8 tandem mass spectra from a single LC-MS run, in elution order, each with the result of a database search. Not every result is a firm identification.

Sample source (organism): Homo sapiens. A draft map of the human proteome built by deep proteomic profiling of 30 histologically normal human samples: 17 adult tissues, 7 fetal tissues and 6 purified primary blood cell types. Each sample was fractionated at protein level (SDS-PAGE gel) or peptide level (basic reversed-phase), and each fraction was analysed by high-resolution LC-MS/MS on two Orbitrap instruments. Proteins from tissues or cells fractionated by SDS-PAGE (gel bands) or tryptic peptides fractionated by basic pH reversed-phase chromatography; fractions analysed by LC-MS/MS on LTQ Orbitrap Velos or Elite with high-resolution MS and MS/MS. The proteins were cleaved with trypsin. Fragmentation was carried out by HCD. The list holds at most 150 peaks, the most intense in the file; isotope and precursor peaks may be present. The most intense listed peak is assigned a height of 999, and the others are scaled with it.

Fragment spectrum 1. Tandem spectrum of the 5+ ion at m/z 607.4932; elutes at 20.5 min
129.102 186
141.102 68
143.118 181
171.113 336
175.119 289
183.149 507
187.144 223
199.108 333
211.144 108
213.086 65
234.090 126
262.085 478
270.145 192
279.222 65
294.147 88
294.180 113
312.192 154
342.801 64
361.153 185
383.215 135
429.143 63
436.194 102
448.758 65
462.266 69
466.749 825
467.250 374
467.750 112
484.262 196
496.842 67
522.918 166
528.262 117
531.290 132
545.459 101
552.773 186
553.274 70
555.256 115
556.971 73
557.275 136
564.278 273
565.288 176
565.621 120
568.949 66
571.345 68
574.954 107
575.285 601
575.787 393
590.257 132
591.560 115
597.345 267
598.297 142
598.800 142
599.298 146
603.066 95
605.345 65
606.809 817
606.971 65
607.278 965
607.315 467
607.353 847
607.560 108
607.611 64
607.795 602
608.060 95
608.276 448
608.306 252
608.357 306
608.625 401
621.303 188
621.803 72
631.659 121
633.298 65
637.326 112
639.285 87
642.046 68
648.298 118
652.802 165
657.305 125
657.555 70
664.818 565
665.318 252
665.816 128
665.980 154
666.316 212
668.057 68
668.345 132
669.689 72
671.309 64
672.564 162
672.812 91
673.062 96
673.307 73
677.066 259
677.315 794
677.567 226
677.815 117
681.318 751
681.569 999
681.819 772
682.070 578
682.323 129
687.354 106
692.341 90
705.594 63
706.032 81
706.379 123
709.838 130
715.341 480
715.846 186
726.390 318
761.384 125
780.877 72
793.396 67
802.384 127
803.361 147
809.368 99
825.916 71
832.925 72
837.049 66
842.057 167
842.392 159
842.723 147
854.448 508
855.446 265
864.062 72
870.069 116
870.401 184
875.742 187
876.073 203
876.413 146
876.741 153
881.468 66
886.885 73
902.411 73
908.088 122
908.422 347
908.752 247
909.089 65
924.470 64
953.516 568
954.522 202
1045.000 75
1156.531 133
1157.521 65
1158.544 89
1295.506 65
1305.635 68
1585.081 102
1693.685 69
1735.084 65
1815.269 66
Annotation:
175.119  y1
462.266  y4
466.749  y8 2+
552.773  y10 2+
621.303  y11 2+
664.818  y12 2+
715.341  y13 2+
522.918  y14 3+
842.057  y22 3+
875.742  y23 3+
908.088  y24 3+
199.108  b2
312.192  b3
294.180  b3-H2O
706.379  b7-NH3
171.113  a2
467.250  y8 2+ isotope
467.750  y8 2+ 2nd isotope
553.274  y10 2+ isotope
621.803  y11 2+ isotope
665.318  y12 2+ isotope
665.816  y12 2+ 2nd isotope
715.846  y13 2+ isotope
842.392  y22 3+ isotope
842.723  y22 3+ 2nd isotope
876.073  y23 3+ isotope
876.413  y23 3+ 2nd isotope
876.741  y23 3+ 3rd isotope
908.422  y24 3+ isotope
908.752  y24 3+ 2nd isotope
909.089  y24 3+ 3rd isotope
Putative IDs:
#1 TPLPTVNERDTENHTSHGDGRQEVTSR | fairly confident, 90%
Modified residues: none
Molecular formula: C122H197N43O48
Monoisotopic mass: 3032.4296 Da
Matched intensity: 23%
Cleavages seen: 12 of 26
Protein: MAP/microtubule affinity-regulating kinase 3 (MARK3, P27448)
Location: 5-31
Species: Homo sapiens
Observed mass: 3032.430 Da

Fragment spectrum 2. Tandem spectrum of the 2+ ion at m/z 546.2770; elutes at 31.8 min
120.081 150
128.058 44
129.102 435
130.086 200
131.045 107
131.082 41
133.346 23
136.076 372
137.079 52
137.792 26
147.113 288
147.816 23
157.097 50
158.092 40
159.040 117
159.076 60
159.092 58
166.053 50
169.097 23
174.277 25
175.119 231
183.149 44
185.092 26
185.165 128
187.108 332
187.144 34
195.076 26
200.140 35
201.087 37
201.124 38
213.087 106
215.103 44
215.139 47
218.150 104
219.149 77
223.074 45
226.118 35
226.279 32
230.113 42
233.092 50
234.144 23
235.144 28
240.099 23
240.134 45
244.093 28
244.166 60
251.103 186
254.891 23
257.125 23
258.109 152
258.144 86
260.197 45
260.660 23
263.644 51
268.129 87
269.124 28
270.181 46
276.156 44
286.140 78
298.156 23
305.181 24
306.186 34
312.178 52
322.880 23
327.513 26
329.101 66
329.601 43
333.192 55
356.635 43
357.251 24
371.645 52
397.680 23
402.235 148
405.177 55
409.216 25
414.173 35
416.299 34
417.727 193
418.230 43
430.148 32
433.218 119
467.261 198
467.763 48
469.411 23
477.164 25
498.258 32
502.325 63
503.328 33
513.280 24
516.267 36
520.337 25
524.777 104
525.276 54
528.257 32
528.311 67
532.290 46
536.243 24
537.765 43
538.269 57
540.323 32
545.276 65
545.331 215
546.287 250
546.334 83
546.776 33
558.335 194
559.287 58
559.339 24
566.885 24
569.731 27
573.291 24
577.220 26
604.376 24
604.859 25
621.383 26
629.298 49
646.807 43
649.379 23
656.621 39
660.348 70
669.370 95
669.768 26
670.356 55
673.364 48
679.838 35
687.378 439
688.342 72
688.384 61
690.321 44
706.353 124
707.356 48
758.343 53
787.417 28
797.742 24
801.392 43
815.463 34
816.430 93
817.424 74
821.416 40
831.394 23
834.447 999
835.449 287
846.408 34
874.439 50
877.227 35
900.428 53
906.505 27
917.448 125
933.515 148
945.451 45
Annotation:
147.113  y1
218.150  y2
305.181  y3
402.235  y4
558.335  y5
687.378  y6
834.447  y7
417.727  y7 2+
933.515  y8
467.261  y8 2+
159.040  b1
258.109  b2
405.177  b3
690.321  b5
945.451  b8
129.102  y1-H2O
130.086  y1-NH3
200.140  y2-H2O
201.124  y2-NH3
540.323  y5-H2O
669.370  y6-H2O
670.356  y6-NH3
816.430  y7-H2O
409.216  y7-NH3 2+
240.099  b2-H2O
131.045  a1
230.113  a2
917.448  a8
537.765  precursor-NH3 2+
131.082  int SA-CO
157.097  int PS-CO
159.076  int SA
185.092  int PS
433.218  int FER
532.290  int VFER
120.081  Imm-F
418.230  y7 2+ isotope
467.763  y8 2+ isotope
538.269  precursor-NH3 2+ isotope
559.339  y5 isotope
688.384  y6 isotope
835.449  y7 isotope
Putative IDs:
#1 [Carbamyl]-DVFERPSAK | confident, 99%
Modified residues: carbamylation on the N-terminus
Molecular formula: C47H74N14O16
Monoisotopic mass: 1090.5407 Da
Matched intensity: 48%
Cleavages seen: 8 of 8
Protein: Microfibrillar-associated protein 1 (MFAP1, P55081)
Location: 426-434
Species: Homo sapiens
Observed mass: 1090.539 Da

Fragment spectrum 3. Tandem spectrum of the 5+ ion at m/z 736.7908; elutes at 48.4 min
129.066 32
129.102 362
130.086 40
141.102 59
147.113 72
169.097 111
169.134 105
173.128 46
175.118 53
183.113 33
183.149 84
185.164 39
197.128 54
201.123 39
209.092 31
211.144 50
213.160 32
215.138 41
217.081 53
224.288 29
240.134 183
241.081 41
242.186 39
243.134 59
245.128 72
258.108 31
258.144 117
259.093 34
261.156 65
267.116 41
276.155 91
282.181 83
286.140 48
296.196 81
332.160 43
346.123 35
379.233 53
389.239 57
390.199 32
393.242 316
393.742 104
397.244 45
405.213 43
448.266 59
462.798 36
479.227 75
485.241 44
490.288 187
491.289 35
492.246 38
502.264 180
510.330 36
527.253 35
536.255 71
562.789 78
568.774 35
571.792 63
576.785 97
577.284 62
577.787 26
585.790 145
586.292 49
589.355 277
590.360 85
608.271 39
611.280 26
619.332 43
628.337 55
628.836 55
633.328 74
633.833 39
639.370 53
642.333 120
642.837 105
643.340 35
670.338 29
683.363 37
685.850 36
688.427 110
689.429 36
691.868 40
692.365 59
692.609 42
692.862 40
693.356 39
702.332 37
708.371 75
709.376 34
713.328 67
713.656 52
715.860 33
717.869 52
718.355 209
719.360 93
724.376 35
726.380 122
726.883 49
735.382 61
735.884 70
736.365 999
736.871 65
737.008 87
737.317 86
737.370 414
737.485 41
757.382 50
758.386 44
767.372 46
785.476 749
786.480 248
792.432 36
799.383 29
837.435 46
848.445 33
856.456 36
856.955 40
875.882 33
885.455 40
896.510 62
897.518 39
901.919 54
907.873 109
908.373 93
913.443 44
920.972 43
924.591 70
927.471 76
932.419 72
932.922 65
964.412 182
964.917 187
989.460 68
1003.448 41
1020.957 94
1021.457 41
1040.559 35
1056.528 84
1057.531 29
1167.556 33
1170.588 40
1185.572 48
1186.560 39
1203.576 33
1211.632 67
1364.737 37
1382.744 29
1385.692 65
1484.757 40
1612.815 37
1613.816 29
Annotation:
147.113  y1
276.155  y2
389.239  y3
490.288  y4
589.355  y5
688.427  y6
785.476  y7
393.242  y7 2+
258.144  b2
757.382  b7
536.255  b10 2+
1170.588  b11
585.790  b11 2+
642.333  b12 2+
1382.744  b13
691.868  b13 2+
856.456  b16 2+
920.972  b17 2+
1211.632  b22 2+
129.102  y1-H2O
130.086  y1-NH3
896.510  y8-NH3
448.266  y8-H2O 2+
240.134  b2-H2O
611.280  b6-H2O
527.253  b10-H2O 2+
576.785  b11-H2O 2+
633.328  b12-H2O 2+
683.363  b13-NH3 2+
726.380  b14-H2O 2+
169.134  int PV-CO
173.128  int SI-CO
183.113  int SI-H2O
185.164  int VI-CO
197.128  int PV
201.123  int SI
213.160  int VI
215.138  int TL
217.081  int SE
241.081  int EE-H2O
243.134  int IE
258.108  int QE
259.093  int EE
286.140  int GEV
296.196  int PVV
346.123  int SEE
397.244  int PVVT
510.330  int PVVTL
639.370  int PVVTLE
670.338  int PKEVSE
393.742  y7 2+ isotope
491.289  y4 isotope
577.284  b11-H2O 2+ isotope
577.787  b11-H2O 2+ 2nd isotope
586.292  b11 2+ isotope
590.360  y5 isotope
633.833  b12-H2O 2+ isotope
642.837  b12 2+ isotope
643.340  b12 2+ 2nd isotope
689.429  y6 isotope
692.365  b13 2+ isotope
692.862  b13 2+ 2nd isotope
726.883  b14-H2O 2+ isotope
758.386  b7 isotope
786.480  y7 isotope
856.955  b16 2+ isotope
897.518  y8-NH3 isotope
Putative IDs:
#1 EKGGQEKQGEVIVSIEEKPKEVSEEQPVVTLEK | confident, 99%
Modified residues: none
Molecular formula: C159H267N41O58
Monoisotopic mass: 3678.9204 Da
Matched intensity: 48%
Cleavages seen: 16 of 32
Protein: Nuclear autoantigenic sperm protein (NASP, P49321)
Location: 256-288
Species: Homo sapiens
Observed mass: 3678.918 Da

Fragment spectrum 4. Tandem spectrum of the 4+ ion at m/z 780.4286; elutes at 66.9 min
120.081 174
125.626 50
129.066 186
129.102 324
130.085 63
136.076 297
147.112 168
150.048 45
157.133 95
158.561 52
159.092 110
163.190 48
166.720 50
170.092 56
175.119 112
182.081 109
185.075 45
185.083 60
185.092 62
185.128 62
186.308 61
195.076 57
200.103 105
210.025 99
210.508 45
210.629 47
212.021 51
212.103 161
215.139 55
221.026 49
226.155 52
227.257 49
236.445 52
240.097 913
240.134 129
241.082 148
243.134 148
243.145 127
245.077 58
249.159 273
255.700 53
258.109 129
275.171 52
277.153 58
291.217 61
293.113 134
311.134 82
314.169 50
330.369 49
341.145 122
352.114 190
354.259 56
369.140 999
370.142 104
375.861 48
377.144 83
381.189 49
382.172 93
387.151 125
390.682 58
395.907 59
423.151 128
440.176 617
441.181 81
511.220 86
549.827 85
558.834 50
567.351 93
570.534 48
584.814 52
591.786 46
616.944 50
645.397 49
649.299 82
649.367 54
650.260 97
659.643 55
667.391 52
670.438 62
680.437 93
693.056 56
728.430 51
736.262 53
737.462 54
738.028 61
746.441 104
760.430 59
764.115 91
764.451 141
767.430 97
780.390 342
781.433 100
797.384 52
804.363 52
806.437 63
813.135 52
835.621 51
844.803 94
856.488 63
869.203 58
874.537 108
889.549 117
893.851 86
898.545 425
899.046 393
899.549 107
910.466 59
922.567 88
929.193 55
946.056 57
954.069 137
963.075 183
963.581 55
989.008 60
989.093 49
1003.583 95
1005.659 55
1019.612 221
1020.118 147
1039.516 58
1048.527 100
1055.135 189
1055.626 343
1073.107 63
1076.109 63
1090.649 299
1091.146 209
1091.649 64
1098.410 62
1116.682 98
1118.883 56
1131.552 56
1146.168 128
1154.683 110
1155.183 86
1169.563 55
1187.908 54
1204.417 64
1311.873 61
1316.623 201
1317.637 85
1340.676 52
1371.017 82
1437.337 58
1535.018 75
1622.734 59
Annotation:
147.112  y1
275.171  y2
645.397  y5
746.441  y6
874.537  y7
1003.583  y8
1116.682  y9
558.834  y9 2+
898.545  y15 2+
963.075  y16 2+
1019.612  y17 2+
1055.135  y18 2+
1090.649  y19 2+
1154.683  y20 2+
813.135  y21 3+
893.851  y23 3+
240.097  b2
369.140  b3
440.176  b4
129.102  y1-H2O
130.085  y1-NH3
728.430  y6-H2O
549.827  y9-H2O 2+
889.549  y15-H2O 2+
954.069  y16-H2O 2+
1146.168  y20-NH3 2+
352.114  b3-NH3
423.151  b4-NH3
212.103  a2
341.145  a3
157.133  int AL-CO
185.128  int AL
200.103  int QA
215.139  int LE-CO
226.155  int PK
243.134  int LE
258.109  int QE
314.169  int EAL
387.151  int EEQ
567.351  int PKLDL
680.437  int PKLDLL
370.142  b3 isotope
441.181  b4 isotope
899.046  y15 2+ isotope
899.549  y15 2+ 2nd isotope
963.581  y16 2+ isotope
1020.118  y17 2+ isotope
1091.146  y19 2+ isotope
1091.649  y19 2+ 2nd isotope
1155.183  y20 2+ isotope
Putative IDs:
#1 [Gln->pyro-Glu]-QQEALEEQAALEPKLDLLLEKTKELQK | confident, 99%
Modified residues: cyclisation to pyroglutamate on the N-terminus
Molecular formula: C138H232N34O47
Monoisotopic mass: 3117.6809 Da
Matched intensity: 52%
Cleavages seen: 17 of 26
Protein: CDK5 regulatory subunit-associated protein 3 (CDK5RAP3, Q96JB5)
Location: 458-484
Species: Homo sapiens
Observed mass: 3117.685 Da

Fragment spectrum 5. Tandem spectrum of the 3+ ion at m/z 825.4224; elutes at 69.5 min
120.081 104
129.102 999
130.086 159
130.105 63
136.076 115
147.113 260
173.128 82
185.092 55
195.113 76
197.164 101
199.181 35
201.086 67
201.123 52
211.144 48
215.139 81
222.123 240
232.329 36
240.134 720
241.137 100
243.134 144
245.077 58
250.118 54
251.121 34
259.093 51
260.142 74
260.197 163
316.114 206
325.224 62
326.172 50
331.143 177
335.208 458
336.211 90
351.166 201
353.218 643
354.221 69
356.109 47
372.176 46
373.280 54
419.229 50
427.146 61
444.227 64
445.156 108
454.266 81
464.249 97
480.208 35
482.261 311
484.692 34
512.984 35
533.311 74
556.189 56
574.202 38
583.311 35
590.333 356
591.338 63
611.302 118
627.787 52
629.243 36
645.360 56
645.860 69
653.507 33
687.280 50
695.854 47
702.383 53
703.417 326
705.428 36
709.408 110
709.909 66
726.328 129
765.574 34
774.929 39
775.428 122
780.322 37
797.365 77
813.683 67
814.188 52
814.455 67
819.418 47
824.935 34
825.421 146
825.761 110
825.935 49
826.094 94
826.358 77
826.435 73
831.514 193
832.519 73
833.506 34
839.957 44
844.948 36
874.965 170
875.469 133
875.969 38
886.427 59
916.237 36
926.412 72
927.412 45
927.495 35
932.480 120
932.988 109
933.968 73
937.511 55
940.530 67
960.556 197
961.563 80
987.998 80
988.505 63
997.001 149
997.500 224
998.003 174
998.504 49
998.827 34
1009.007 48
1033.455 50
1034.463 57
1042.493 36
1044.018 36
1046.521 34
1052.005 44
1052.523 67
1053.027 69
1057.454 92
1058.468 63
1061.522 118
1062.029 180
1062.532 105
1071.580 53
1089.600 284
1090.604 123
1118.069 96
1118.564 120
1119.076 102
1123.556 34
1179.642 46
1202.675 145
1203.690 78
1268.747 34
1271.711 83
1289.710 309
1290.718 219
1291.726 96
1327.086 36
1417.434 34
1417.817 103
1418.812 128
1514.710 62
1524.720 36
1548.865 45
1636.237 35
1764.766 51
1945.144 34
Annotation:
147.113  y1
260.197  y2
373.280  y3
533.311  y4
590.333  y5
703.417  y6
831.514  y7
960.556  y8
1089.600  y9
1202.675  y10
1289.710  y11
645.360  y11 2+
1417.817  y12
709.408  y12 2+
1548.865  y13
774.929  y13 2+
874.965  y15 2+
932.480  y16 2+
997.001  y17 2+
1061.522  y18 2+
1118.069  y19 2+
240.134  b2
353.218  b3
482.261  b4
611.302  b5
726.328  b6
797.365  b7
926.412  b8
1057.454  b9
1514.710  b13
886.427  b15 2+
129.102  y1-H2O
130.086  y1-NH3
1071.580  y9-H2O
1271.711  y11-H2O
987.998  y17-H2O 2+
1052.523  y18-H2O 2+
222.123  b2-H2O
335.208  b3-H2O
464.249  b4-H2O
627.787  b11-H2O 2+
933.968  b16-H2O 2+
1042.493  b18-H2O 2+
325.224  a3
454.266  a4
583.311  a5
819.418  precursor-H2O 3+
825.421  precursor 3+
173.128  int SL-CO
201.086  int AE
201.123  int SL
215.139  int LE-CO
243.134  int LE
245.077  int ED
259.093  int EE
260.142  int MK
316.114  int EDA
331.143  int IGC[Carbamidomethyl]
372.176  int LEE
444.227  int IGC[Carbamidomethyl]L
445.156  int EEDA
130.105  y1-H2O isotope
241.137  b2 isotope
336.211  b3-H2O isotope
354.221  b3 isotope
591.338  y5 isotope
645.860  y11 2+ isotope
709.909  y12 2+ isotope
825.761  precursor 3+ isotope
826.094  precursor 3+ 2nd isotope
826.435  precursor 3+ 3rd isotope
832.519  y7 isotope
875.469  y15 2+ isotope
875.969  y15 2+ 2nd isotope
927.412  b8 isotope
932.988  y16 2+ isotope
961.563  y8 isotope
988.505  y17-H2O 2+ isotope
997.500  y17 2+ isotope
998.003  y17 2+ 2nd isotope
998.504  y17 2+ 3rd isotope
1053.027  y18-H2O 2+ isotope
1062.029  y18 2+ isotope
1062.532  y18 2+ 2nd isotope
1090.604  y9 isotope
1118.564  y19 2+ isotope
1290.718  y11 isotope
1291.726  y11 2nd isotope
1418.812  y12 isotope
Putative IDs:
#1 [Gln->pyro-Glu]-QKLEEDAEMKSLEEKIGC[Carbamidomethyl]LLK | confident, 99%
Modified residues: cyclisation to pyroglutamate on the N-terminus and carbamidomethylation on C18
Molecular formula: C106H180N26O37S2
Monoisotopic mass: 2473.2444 Da
Matched intensity: 79%
Cleavages seen: 19 of 20
Protein: Lupus La protein (SSB, P05455)
Location: 215-235
Species: Homo sapiens
Observed mass: 2473.245 Da

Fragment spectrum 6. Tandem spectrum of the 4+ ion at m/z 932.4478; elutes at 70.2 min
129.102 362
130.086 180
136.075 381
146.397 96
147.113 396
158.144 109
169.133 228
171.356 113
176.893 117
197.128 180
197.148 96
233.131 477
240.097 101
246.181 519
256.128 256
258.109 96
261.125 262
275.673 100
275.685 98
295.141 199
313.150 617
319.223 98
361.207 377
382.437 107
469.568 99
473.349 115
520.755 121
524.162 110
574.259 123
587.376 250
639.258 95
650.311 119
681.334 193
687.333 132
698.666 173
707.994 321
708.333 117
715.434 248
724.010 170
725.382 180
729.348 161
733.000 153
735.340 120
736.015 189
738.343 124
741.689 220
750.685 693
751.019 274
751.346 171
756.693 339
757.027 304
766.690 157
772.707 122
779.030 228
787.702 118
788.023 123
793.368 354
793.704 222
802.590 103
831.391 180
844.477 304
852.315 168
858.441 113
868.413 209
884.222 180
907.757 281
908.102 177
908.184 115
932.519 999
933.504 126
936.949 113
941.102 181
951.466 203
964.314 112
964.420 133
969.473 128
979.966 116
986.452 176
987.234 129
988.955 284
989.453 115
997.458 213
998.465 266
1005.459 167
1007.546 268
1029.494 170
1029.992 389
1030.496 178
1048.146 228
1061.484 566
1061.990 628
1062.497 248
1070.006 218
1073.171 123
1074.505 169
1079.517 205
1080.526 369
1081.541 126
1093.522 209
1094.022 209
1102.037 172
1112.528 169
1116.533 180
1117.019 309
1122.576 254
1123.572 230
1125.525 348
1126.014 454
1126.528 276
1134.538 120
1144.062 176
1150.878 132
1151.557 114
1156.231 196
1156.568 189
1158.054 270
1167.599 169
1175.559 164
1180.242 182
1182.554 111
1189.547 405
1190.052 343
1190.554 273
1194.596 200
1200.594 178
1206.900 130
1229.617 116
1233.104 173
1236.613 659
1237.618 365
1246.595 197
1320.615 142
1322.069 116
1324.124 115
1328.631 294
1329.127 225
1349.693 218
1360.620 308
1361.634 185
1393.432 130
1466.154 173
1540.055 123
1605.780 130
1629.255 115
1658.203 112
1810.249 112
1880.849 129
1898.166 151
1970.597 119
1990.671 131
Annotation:
147.113  y1
246.181  y2
361.207  y3
587.376  y5
715.434  y6
844.477  y7
1007.546  y8
1122.576  y9
1236.613  y10
1349.693  y11
1156.231  y28 3+
261.125  b2
997.458  b16 2+
1061.484  b17 2+
707.994  b17 3+
1125.525  b18 2+
750.685  b18 3+
1189.547  b19 2+
793.368  b19 3+
1360.620  b22 2+
129.102  y1-H2O
130.086  y1-NH3
858.441  y14-H2O 2+
197.128  b2-CH4SO
988.955  b16-NH3 2+
1117.019  b18-NH3 2+
233.131  a2
136.075  Imm-Y
708.333  b17 3+ isotope
751.019  b18 3+ isotope
751.346  b18 3+ 2nd isotope
793.704  b19 3+ isotope
989.453  b16-NH3 2+ isotope
1061.990  b17 2+ isotope
1062.497  b17 2+ 2nd isotope
1123.572  y9 isotope
1156.568  y28 3+ isotope
1190.052  b19 2+ isotope
1190.554  b19 2+ 2nd isotope
1237.618  y10 isotope
Putative IDs:
#1 M[Oxidation]LTDKEREMAEIRDQMQQQLNDYEQLLDVK | leaning, 70%
#2 MLTDKEREMAEIRDQM[Oxidation]QQQLNDYEQLLDVK | doubtful, 15%
The doubt is over which residue is modified.
Protein: Lamin-B1 (LMNB1, P20700)
Location: 338-367
Species: Homo sapiens
Observed mass: 3725.762 Da

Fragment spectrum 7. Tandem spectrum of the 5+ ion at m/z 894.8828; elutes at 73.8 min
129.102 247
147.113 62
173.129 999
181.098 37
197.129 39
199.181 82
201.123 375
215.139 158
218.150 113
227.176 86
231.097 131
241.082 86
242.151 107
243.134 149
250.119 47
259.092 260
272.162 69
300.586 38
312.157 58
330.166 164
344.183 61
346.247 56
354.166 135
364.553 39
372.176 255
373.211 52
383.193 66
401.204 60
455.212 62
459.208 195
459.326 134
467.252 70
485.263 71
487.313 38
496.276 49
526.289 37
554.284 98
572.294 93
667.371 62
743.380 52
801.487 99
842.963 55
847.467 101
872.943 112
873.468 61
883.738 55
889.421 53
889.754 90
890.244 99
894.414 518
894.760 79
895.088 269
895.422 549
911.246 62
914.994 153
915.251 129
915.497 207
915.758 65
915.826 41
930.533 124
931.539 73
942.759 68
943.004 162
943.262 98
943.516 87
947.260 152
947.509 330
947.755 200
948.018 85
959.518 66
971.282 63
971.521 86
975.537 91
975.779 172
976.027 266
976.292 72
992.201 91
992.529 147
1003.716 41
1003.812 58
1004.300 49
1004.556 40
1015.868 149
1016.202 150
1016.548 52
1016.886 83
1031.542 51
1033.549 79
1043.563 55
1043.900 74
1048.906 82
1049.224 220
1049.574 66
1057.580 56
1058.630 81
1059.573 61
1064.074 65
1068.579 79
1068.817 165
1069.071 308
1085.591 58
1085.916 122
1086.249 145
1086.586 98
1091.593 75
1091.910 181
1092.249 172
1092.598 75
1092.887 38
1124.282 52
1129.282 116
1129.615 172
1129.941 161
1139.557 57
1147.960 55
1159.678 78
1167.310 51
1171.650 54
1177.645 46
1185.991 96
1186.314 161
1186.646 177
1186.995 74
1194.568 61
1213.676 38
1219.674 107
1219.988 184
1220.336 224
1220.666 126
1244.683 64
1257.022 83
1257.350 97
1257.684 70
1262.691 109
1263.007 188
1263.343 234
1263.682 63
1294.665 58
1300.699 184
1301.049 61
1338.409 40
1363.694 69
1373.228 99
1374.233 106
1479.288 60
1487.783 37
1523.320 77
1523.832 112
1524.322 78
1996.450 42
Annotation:
147.113  y1
218.150  y2
346.247  y3
459.326  y4
801.487  y7
930.533  y8
1058.630  y9
1159.678  y10
1373.228  y24 2+
1487.783  y26 2+
992.201  y26 3+
1523.320  y27 2+
1015.868  y27 3+
1048.906  y28 3+
1091.593  y29 3+
1129.282  y30 3+
1185.991  y32 3+
1219.674  y33 3+
201.123  b2
330.166  b3
459.208  b4
572.294  b5
1085.591  b10
1262.691  b23 2+
1257.022  b34 3+
129.102  y1-H2O
1057.580  y19-NH3 2+
1479.288  y26-NH3 2+
312.157  b3-H2O
554.284  b5-H2O
667.371  b6-H2O
173.129  a2
272.162  int TGL
344.183  int LET
354.166  int EEL-H2O
372.176  int EEL
401.204  int LETG
485.263  int EELL
931.539  y8 isotope
992.529  y26 3+ isotope
1016.202  y27 3+ isotope
1129.615  y30 3+ isotope
1129.941  y30 3+ 2nd isotope
1257.350  b34 3+ isotope
1257.684  b34 3+ 2nd isotope
1523.832  y27 2+ isotope
1524.322  y27 2+ 2nd isotope
Putative IDs:
#1 TVEELLETGLIQVATKEEELNAIRTENSSLTKEVQDLKAK | confident, 99%
Modified residues: none
Molecular formula: C192H329N51O70
Monoisotopic mass: 4469.3752 Da
Matched intensity: 35%
Cleavages seen: 22 of 39
Protein: Kinectin (KTN1, Q86UP2)
Location: 746-785
Species: Homo sapiens
Observed mass: 4469.378 Da

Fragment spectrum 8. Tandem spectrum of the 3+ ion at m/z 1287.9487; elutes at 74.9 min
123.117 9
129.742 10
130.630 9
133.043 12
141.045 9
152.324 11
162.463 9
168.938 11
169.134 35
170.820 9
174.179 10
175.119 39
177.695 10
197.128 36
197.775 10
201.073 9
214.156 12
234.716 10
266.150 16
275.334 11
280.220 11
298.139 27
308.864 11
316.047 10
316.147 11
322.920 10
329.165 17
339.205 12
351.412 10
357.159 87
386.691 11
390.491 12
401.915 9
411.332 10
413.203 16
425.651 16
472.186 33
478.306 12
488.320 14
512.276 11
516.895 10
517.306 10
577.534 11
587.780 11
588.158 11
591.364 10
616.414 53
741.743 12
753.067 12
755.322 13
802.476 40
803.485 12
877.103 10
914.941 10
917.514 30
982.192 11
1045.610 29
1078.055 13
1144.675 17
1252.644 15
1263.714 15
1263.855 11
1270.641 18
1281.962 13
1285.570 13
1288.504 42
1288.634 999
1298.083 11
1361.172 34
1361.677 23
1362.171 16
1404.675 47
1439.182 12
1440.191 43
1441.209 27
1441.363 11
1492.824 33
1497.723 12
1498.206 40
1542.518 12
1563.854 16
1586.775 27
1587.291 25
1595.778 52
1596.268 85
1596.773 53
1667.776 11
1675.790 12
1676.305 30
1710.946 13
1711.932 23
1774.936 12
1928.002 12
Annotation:
175.119  y1
488.320  y4
616.414  y5
802.476  y7
917.514  y8
1045.610  y9
1144.675  y10
1492.824  y13
1563.854  y14
1710.946  y15
1078.055  y19 2+
1252.644  y22 2+
1361.172  y24 2+
1404.675  y25 2+
1440.191  y26 2+
1497.723  y27 2+
1595.778  y29 2+
1675.790  y30 2+
316.147  b3
413.203  b4
512.276  b5
1586.775  y29-H2O 2+
298.139  b3-H2O
1281.962  precursor-H2O 3+
169.134  int PV-CO
197.128  int PV
357.159  int PVC[Carbamidomethyl]
472.186  int C[Carbamidomethyl]PVD
133.043  Imm-C(cam)
803.485  y7 isotope
1361.677  y24 2+ isotope
1362.171  y24 2+ 2nd isotope
1596.268  y29 2+ isotope
1596.773  y29 2+ 2nd isotope
1676.305  y30 2+ isotope
Putative IDs:
#1 DSLPVC[Carbamidomethyl]PVDASGC[Carbamidomethyl]FTTEVTDFAGQYVKDADKSIIR | confident, 99%
Modified residues: carbamidomethylation on C6 and carbamidomethylation on C13
Molecular formula: C167H261N43O58S2
Monoisotopic mass: 3860.8237 Da
Matched intensity: 37%
Cleavages seen: 20 of 34
Protein: Isoleucine--tRNA ligase, cytoplasmic (IARS1, P41252)
Location: 345-379
Species: Homo sapiens
Observed mass: 3860.824 Da